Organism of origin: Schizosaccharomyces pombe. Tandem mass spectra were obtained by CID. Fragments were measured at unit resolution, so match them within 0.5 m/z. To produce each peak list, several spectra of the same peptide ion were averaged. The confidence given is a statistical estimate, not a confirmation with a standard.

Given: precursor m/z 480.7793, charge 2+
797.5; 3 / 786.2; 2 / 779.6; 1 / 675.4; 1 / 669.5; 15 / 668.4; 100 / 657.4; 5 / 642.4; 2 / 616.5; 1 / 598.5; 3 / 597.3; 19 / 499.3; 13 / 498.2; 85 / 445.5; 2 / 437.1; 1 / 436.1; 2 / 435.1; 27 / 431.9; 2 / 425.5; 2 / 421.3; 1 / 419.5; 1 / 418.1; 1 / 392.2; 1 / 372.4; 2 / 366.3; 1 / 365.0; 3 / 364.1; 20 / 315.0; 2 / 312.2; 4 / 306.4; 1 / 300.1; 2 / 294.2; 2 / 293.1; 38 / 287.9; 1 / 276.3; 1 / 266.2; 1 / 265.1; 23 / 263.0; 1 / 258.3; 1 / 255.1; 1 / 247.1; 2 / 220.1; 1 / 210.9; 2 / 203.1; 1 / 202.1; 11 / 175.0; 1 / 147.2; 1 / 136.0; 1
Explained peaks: 498.2 -> y4, 597.3 -> y5 +V, 668.4 -> y6 +A, 797.5 -> y7 +E, 293.1 -> b2 +YE, 364.1 -> b3 +A, 265.1 -> a2, 435.1 -> a4, 365.0 -> b3 M+1, 499.3 -> y4 M+1, 669.5 -> y6 M+1
Best match: YEAVPIIR
Confidence: secure, 99%
Mods: none
Calculated monoisotopic mass: 959.5440 Da
Explained intensity: 83%
Bonds covered: 4 of 7
From protein: Putative leucine--tRNA ligase, cytoplasmic (lrs1, Q10490)
Species: Schizosaccharomyces pombe
Stretches of unproven order: P5-R8